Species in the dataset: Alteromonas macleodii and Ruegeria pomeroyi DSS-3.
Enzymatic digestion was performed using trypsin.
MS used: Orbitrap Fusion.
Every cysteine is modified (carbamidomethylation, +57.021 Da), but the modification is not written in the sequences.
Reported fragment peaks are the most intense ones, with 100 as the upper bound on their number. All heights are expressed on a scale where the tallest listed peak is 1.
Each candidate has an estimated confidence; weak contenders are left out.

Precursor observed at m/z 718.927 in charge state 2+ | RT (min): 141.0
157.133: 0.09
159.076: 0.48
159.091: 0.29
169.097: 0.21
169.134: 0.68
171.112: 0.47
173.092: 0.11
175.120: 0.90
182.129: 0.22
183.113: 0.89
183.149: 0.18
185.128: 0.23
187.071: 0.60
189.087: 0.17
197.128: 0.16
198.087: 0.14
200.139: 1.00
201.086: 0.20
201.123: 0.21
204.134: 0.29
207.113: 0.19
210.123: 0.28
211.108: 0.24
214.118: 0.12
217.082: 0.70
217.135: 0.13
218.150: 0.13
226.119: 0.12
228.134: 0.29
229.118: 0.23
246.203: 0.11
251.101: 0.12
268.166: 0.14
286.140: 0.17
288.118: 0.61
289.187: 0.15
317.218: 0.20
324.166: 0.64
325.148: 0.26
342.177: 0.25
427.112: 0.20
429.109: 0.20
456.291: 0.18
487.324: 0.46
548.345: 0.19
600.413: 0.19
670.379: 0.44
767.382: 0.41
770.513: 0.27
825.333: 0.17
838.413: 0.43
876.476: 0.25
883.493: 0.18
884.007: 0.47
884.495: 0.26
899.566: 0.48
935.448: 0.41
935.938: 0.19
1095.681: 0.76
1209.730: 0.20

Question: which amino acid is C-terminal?
K (lysine).

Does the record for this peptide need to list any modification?
Nope.

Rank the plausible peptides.
QVNPVEGLLGLLGK 0.99

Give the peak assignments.
200.14 a2, 204.13 y2, 210.12 b2-H2O, 211.11 b2-NH3, 228.13 b2, 286.14 internal-VEG, 317.22 y3, 324.17 b3-H2O, 325.15 b3-NH3, 342.18 b3, 487.32 y5, 548.35 y11 2+, 600.41 y6, 770.51 y8, 899.57 y9, 1095.68 y11, 1209.73 y12

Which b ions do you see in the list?
b2 and b3.